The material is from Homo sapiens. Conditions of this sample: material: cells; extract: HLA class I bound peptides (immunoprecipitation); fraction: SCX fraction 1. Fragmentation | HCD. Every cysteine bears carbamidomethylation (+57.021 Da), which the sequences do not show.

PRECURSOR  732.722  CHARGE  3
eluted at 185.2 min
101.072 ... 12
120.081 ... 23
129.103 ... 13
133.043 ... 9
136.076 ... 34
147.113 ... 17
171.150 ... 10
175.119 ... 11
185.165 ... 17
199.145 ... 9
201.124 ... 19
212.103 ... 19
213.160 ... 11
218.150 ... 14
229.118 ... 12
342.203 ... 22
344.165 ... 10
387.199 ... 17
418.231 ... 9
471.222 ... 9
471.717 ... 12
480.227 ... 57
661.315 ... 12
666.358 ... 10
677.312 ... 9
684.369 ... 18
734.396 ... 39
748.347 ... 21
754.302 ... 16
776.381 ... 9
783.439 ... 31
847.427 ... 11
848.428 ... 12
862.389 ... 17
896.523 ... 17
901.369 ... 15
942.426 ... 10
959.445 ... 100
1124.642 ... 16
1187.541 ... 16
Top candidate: LVGQGASAVLLDLPNSGGEAQ[Deamidated]AK, 0.99
Calculated mass: 2195.1434 Da; Bonds covered: 12 of 22; Protein match: 3-hydroxyacyl-CoA dehydrogenase type-2 (HSD17B10, Q99714); Location: 30-52; Organism: Homo sapiens
Fragment ions:
m/z 147.113: y1
m/z 218.150: y2
m/z 418.231: y4
m/z 661.315: y7
m/z 748.347: y8
m/z 862.389: y9
m/z 959.445: y10
m/z 480.227: y10^2+
m/z 213.160: b2
m/z 684.369: b8
m/z 783.439: b9
m/z 896.523: b10
m/z 1124.642: b12
m/z 129.103: y1-H2O
m/z 201.124: y2-NH3
m/z 942.426: y10-NH3
m/z 471.222: y10-H2O^2+
m/z 471.717: y10-NH3^2+
m/z 666.358: b8-H2O
m/z 185.165: a2
m/z 212.103: PN internal
m/z 229.118: LD internal
m/z 342.203: LLD internal
m/z 101.072: Imm-Q